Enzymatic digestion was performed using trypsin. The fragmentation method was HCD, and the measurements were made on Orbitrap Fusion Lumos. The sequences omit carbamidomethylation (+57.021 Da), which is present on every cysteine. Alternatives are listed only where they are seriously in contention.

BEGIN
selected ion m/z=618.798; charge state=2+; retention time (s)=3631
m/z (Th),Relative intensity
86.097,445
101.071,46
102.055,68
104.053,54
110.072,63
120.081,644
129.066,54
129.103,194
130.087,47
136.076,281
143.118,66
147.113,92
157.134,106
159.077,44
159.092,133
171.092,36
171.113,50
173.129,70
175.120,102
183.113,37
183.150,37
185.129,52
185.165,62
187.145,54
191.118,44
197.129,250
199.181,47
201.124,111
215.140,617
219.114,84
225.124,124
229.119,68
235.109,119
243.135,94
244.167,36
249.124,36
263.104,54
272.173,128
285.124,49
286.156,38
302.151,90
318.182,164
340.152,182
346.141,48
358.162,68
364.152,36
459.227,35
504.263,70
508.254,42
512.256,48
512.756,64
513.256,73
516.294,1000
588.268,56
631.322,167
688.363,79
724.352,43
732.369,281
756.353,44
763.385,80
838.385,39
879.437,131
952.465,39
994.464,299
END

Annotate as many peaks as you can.
imm L/I: 86.097
a1: 102.055
imm F: 120.081
y1: 175.120
ID-CO internal: 201.124
a2: 215.140
b2-H2O: 225.124
ID internal: 229.119
DF-CO internal: 235.109
b2: 243.135
FT internal: 249.124
DF internal: 263.104
y2: 272.173
b3-H2O: 340.152
DFT-H2O internal: 346.141
b3: 358.162
DFT internal: 364.152
y4: 516.294
b5-H2O: 588.268
y5: 631.322
y6: 732.369
y7: 879.437
y8: 994.464

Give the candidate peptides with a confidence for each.
1) EIDFTDPFPR | 99%

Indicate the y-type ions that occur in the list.
y1, y2, y4, y5, y6, y7 and y8.

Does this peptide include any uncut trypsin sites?
No, none.

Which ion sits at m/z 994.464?
You are looking at y8 at m/z 994.464, which corresponds to the last 8 residues (DFTDPFPR), charge 1+.